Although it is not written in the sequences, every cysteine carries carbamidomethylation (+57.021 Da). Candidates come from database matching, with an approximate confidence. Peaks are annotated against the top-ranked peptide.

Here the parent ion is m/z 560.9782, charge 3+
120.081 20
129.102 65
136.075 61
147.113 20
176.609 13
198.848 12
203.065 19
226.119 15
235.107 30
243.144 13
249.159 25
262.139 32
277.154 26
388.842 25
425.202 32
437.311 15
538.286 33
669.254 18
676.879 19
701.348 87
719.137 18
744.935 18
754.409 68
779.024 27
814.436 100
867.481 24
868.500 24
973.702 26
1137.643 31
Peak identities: [(147.113, "y1 +K"), (262.139, "y2 +D"), (425.202, "y3 +Y"), (538.286, "y4 +L"), (701.348, "y5 +Y"), (814.436, "y6 +L"), (1137.643, "y9 +PII"), (203.065, "b2 +SD"), (754.409, "b7"), (129.102, "y1-18"), (243.144, "internal NK"), (249.159, "internal LY-28"), (277.154, "internal LY"), (437.311, "internal PIIL"), (136.075, "imm Y")]
Matches:
1) SDVNKPIILYLYDK (prob. 99%)
Mods: none | Molecular formula: C79H125N17O23 | Mass error: -0.4 ppm | Share of listed intensity explained: 68% | Backbone bonds with an ion: 9 of 13 | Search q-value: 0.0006 | Residues whose order the peaks leave open: S1-D2, V3-K5, P6-I7

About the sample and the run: The sample was taken from Paramecium tetraurelia. Proximity-labelled proteins separated in gel; plugs destained, reduced (DTT), alkylated (IAA), trypsin digested, ZipTip desalted; nano-LC C18 98-min gradient on Q Exactive Plus, positive mode, Top20 HCD DDA. For digestion, trypsin was used.